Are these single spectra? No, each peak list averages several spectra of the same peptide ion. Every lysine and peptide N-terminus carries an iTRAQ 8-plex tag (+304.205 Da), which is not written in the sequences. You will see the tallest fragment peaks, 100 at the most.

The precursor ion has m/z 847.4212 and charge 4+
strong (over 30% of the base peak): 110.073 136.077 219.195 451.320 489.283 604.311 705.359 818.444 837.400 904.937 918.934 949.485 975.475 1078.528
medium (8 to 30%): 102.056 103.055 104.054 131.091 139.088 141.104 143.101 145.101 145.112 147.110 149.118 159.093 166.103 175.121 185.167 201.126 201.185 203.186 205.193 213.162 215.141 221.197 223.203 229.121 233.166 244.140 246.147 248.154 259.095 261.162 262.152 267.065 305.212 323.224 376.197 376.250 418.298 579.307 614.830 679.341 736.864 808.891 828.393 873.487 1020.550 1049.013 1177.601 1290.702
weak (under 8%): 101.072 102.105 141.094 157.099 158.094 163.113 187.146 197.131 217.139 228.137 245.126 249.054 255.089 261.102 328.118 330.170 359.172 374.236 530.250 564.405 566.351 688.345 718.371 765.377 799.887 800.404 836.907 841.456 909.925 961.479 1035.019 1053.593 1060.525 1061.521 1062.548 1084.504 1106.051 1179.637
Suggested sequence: AGSNPAAFHAEDGSGYLFLVEMLTDLNSR
Confidence: near certain
Not ruled out: n/a
Chemical formula: C142[13C]7H228N39[15N]O48S
Calculated mass: 3385.6556 Da
Protein match: Aminopeptidase N (pepN, P04825)
Peak assignments: 175.121: y(1)+ | 262.152: y(2)+ | 376.197: y(3)+ | 489.283: y(4)+ | 604.311: y(5)+ | 705.359: y(6)+ | 818.444: y(7)+ | 949.485: y(8)+ | 1078.528: y(9)+ | 1177.601: y(10)+ | 376.250: b(1)+ | 873.487: b(7)+ | 1020.550: b(8)+ | 579.307: b(9)++ | 614.830: b(10)++ | 736.864: b(12)++ | 765.377: b(13)++ | 808.891: b(14)++ | 837.400: b(15)++ | 918.934: b(16)++ | 975.475: b(17)++ | 1049.013: b(18)++ | 158.094: y(1)-NH3+ | 244.140: y(2)-H2O+ | 245.126: y(2)-NH3+ | 359.172: y(3)-NH3+ | 1060.525: y(9)-H2O+ | 799.887: b(14)-H2O++ | 828.393: b(15)-H2O++ | 909.925: b(16)-H2O++ | 185.167: internal LV-CO | 187.146: internal LT-CO | 197.131: internal LT-H2O | 201.126: internal VE-CO | 213.162: internal LV | 215.141: internal LT | 228.137: internal LN | 229.121: internal VE | 233.166: internal LF-CO | 261.162: internal LF | 330.170: internal LTD | 102.056: E immonium | 104.054: M immonium | 110.073: H immonium | 136.077: Y immonium | 305.212: cleaved tag

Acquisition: The sample originates from Escherichia coli. Ion dissociation was performed by HCD.